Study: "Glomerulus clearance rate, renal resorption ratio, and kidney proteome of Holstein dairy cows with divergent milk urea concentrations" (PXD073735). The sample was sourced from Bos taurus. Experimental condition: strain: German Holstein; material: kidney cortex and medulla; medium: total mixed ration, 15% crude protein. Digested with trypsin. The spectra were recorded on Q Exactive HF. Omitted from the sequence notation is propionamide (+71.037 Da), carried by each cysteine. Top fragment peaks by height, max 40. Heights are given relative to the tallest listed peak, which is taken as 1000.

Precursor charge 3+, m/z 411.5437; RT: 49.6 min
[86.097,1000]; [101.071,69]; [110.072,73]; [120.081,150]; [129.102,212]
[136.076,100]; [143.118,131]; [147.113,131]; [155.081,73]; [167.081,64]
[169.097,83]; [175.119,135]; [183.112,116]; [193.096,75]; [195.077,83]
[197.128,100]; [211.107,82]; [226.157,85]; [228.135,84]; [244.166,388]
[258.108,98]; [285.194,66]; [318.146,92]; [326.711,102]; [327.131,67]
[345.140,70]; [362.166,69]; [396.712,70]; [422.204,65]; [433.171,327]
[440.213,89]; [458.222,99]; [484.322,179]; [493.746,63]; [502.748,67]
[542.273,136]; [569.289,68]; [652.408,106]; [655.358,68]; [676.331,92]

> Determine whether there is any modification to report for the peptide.
None.

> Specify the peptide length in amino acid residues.
11 residues.

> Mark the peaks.
  147.113 y1 +K
  244.166 y2 +P
  676.331 y6
  258.108 b2 +QE
  345.140 b3 +S
  458.222 b4 +L
  129.102 y1-18
  226.157 y2-18
  327.131 b3-18
  440.213 b4-18
  101.071 a1
  155.081 internal PG
  197.128 internal VP
  318.146 internal PGY
  433.171 internal PGYD
  86.097 Imm-L/I
  136.076 Imm-Y

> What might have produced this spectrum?
  QESLVPGYDPK [firm, 99%]